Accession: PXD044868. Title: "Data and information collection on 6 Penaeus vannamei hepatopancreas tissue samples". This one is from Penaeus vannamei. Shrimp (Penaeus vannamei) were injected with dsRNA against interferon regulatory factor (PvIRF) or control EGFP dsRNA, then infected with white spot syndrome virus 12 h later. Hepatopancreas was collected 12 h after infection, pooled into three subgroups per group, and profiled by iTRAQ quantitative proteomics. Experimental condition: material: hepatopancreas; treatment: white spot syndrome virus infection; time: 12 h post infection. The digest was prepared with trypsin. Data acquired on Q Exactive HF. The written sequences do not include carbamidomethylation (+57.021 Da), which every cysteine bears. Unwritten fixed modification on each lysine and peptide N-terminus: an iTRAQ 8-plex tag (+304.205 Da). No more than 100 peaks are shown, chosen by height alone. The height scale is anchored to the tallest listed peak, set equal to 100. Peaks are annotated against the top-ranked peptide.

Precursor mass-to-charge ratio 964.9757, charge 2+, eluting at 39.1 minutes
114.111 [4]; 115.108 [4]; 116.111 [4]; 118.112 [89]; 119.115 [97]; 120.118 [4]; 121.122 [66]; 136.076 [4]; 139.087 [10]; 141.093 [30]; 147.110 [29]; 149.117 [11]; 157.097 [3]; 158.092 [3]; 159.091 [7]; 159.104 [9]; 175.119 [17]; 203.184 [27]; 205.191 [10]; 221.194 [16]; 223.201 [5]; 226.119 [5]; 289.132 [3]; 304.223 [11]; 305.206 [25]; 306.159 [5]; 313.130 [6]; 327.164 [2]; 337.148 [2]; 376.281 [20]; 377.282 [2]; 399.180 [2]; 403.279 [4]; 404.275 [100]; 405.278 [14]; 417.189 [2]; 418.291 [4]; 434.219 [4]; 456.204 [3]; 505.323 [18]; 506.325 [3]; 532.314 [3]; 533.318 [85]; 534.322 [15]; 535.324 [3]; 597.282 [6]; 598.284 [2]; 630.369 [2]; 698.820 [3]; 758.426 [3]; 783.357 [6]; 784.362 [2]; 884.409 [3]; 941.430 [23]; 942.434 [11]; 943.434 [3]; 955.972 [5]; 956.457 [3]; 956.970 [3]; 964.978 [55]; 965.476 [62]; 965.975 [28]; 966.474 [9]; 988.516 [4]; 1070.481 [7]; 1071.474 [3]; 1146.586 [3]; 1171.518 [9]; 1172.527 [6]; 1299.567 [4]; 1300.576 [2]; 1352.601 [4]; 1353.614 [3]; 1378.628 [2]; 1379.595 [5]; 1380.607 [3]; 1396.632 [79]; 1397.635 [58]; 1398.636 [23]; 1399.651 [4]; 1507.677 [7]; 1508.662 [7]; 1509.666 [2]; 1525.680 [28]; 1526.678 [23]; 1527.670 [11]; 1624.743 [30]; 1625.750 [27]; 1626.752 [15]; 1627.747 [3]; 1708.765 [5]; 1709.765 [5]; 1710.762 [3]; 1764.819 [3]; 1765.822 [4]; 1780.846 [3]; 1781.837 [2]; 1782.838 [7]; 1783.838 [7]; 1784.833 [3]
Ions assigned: 114.111 [reporter] | 115.108 [reporter] | 116.111 [reporter] | 118.112 [reporter] | 119.115 [reporter] | 120.118 [reporter] | 121.122 [reporter] | 136.076 [Imm-Y] | 158.092 [y_1-NH3+] | 159.091 [Imm-W] | 175.119 [y_1+] | 226.119 [internal-PQ] | 289.132 [y_2-NH3+] | 306.159 [y_2+] | 327.164 [internal-PQT] | 376.281 [a_1+] | 377.282 [a_1+ isotope] | 404.275 [b_1+] | 405.278 [b_1+ isotope] | 417.189 [y_3-NH3+] | 434.219 [y_3+] | 456.204 [internal-EPQT] | 505.323 [a_2+] | 506.325 [a_2+ isotope] | 533.318 [b_2+] | 534.322 [b_2+ isotope] | 535.324 [b_2+ 2nd isotope] | 597.282 [y_4+] | 598.284 [y_4+ isotope] | 630.369 [b_3+] | 698.820 [y_11++] | 758.426 [b_4+] | 783.357 [y_5+] | 784.362 [y_5+ isotope] | 884.409 [y_6+] | 941.430 [y_7+] | 942.434 [y_7+ isotope] | 943.434 [y_7+ 2nd isotope] | 955.972 [precursor-H2O++] | 956.457 [precursor-NH3++] | 964.978 [precursor++] | 965.476 [precursor++ isotope] | 965.975 [precursor++ 2nd isotope] | 966.474 [precursor++ 3rd isotope] | 988.516 [b_6+] | 1070.481 [y_8+] | 1146.586 [b_8+] | 1171.518 [y_9+] | 1172.527 [y_9+ isotope] | 1299.567 [y_10+] | 1300.576 [y_10+ isotope] | 1378.628 [y_11-H2O+] | 1379.595 [y_11-NH3+] | 1380.607 [y_11-NH3+ isotope] | 1396.632 [y_11+] | 1397.635 [y_11+ isotope] | 1398.636 [y_11+ 2nd isotope] | 1399.651 [y_11+ 3rd isotope] | 1507.677 [y_12-H2O+] | 1508.662 [y_12-NH3+] | 1509.666 [y_12-NH3+ isotope] | 1525.680 [y_12+] | 1526.678 [y_12+ isotope] | 1527.670 [y_12+ 2nd isotope]
Possible sequences:
1) VEPQTEGTWYQMR	confident
PTMs: only the fixed ones; Monoisotopic mass: 1927.9405 Da; Explained intensity: 76%; Backbone bonds with an ion: 12 of 12; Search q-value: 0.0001; Neutral mass: 1927.937 Da; Specificity: one end was not made by the enzyme